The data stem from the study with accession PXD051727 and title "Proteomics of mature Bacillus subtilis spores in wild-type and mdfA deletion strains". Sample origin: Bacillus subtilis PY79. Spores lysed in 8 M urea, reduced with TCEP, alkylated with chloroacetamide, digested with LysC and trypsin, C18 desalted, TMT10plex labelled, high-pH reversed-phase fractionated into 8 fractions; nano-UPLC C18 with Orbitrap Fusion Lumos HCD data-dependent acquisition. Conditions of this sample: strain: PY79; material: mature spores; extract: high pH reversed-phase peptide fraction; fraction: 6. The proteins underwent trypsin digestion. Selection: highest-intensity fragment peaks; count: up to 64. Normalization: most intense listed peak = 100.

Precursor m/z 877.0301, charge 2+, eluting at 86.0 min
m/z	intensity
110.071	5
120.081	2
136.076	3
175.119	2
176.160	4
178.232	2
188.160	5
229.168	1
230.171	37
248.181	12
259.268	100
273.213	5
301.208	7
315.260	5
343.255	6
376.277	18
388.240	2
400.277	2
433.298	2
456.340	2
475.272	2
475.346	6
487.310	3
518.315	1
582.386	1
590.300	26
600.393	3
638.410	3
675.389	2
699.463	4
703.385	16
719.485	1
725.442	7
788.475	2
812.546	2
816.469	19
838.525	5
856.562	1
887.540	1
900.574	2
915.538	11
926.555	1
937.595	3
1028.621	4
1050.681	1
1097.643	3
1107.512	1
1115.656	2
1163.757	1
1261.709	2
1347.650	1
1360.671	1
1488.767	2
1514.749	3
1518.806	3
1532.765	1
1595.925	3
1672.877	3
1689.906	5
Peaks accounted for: 376.28 (y1 +K[TMT6plex]) | 475.35 (y2 +V) | 638.41 (y3 +Y) | 725.44 (y4 +S) | 838.53 (y5 +L) | 937.60 (y6 +V) | 1050.68 (y7 +L) | 1163.76 (y8 +L) | 582.39 (y8^2) | 301.21 (b1 +[TMT6plex]-A) | 388.24 (b2 +S) | 475.27 (b3 +S) | 590.30 (b4 +D) | 703.39 (b5 +L) | 816.47 (b6 +L) | 915.54 (b7 +V) | 1028.62 (b8 +L) | 1115.66 (b9 +S) | 1097.64 (b9-18) | 273.21 (a1) | 675.39 (a5) | 788.48 (a6) | 887.54 (a7) | 136.08 (Imm-Y) | 230.17 (intact tag)
Best hit: [TMT6plex]-ASSDLLVLSYVK[TMT6plex] - near certain
Theoretical neutral mass: 1752.0439 Da | Precursor mass error: +1.0 ppm | Backbone bonds with an ion: 11 of 11 | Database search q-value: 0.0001 | Protein match: dTDP-glucose 4,6-dehydratase (rfbB, P39630) | Location: 156-167 | Neutral mass: 1752.046 Da